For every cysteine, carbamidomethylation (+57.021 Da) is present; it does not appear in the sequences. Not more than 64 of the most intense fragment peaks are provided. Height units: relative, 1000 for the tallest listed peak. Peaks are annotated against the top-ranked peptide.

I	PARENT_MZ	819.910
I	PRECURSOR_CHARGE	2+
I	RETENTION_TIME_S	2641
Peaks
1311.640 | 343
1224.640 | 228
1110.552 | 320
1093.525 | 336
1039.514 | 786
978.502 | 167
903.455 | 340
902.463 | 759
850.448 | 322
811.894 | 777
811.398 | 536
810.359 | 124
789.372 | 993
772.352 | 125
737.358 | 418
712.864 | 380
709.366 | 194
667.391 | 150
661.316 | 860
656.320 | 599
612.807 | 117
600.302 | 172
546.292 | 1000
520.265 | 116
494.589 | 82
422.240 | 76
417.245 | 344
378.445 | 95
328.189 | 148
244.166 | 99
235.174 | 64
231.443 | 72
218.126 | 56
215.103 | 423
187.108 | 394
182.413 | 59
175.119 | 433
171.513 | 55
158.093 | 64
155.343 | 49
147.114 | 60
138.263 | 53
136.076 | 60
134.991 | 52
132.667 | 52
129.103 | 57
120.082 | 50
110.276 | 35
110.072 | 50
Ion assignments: 175.119 y1 +R | 417.245 y3 +LE | 546.292 y4 +E | 661.316 y5 +N(deam) | 789.372 y6 +Q | 902.463 y7 +I | 1039.514 y8 +H | 520.265 y8++ | 1110.552 y9 +A | 612.807 y10++ +N | 1311.640 y11 +S | 656.320 y11++ | 712.864 y12++ +L | 215.103 b2 +DV | 328.189 b3 +L | 600.302 b6 +SNA | 737.358 b7 +H | 850.448 b8 +I | 978.502 b9 +Q | 1093.525 b10 +N(deam) | 158.093 y1-NH3 | 772.352 y6-NH3 | 187.108 a2 | 709.366 a7 | 811.398 prec-NH3++ | 110.072 immonium H | 811.894 prec-NH3++ isotope
Rank 1: DVLSNAHIQN(deam)ELER
Conf.: confident
PTMs: deamidation on N10
Elemental formula: C68H111N21O26
Explained intensity: 85%
Taxon: Homo sapiens
Residues whose order the peaks leave open: D1-V2, L12-E13

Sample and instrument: This one is from Homo sapiens. Protease used: trypsin. Frag. method: HCD.